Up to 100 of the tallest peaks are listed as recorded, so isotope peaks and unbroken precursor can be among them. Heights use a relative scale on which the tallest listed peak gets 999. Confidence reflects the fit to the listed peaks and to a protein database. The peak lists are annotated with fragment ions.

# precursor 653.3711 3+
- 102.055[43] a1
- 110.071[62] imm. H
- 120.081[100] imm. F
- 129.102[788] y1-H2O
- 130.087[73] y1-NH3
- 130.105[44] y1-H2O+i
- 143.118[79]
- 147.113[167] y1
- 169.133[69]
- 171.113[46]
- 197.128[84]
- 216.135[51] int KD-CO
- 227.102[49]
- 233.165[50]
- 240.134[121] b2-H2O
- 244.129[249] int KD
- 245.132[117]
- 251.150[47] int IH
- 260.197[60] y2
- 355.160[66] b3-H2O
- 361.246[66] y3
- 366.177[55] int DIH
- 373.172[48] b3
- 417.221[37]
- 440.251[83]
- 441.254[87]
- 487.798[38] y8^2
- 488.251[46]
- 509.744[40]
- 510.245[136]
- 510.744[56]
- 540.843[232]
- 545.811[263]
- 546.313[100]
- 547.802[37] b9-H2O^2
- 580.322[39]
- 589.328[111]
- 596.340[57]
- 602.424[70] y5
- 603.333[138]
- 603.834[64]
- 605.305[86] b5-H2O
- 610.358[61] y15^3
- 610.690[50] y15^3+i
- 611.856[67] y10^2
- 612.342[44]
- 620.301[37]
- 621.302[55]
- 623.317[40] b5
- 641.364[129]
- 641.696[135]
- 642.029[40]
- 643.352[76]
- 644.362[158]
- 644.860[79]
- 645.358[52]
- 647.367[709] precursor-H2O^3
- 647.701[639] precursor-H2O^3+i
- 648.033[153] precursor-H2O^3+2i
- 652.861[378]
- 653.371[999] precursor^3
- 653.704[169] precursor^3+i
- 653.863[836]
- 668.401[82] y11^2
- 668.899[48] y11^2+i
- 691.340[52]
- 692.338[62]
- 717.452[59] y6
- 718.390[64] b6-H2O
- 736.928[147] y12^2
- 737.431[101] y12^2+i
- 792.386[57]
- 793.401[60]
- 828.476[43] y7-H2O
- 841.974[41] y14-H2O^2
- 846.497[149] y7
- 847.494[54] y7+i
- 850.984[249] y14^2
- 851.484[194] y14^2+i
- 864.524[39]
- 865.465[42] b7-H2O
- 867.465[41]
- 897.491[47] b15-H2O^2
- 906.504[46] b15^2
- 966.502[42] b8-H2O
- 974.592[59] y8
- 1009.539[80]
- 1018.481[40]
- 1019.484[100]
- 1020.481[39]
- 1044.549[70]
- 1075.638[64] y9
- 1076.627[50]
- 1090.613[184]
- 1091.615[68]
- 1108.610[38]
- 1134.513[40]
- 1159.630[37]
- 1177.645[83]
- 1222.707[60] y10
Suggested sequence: EKDIHLFTKEDLKTLK
Probability: 99%
Mods: none | Intensity explained: 57% | Bonds covered: 14 of 15 | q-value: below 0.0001 | From protein: NADH:flavin oxidoreductase/NADH oxidase (Amuc_1951, B2UNP8) | Location: 352-367 | Precursor neutral mass: 1957.091 Da

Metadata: Sample from Akkermansia muciniphila ATCC BAA-835. The digestion used trypsin. Fragmentation was carried out by HCD, with Orbitrap Exploris 480 as the instrument.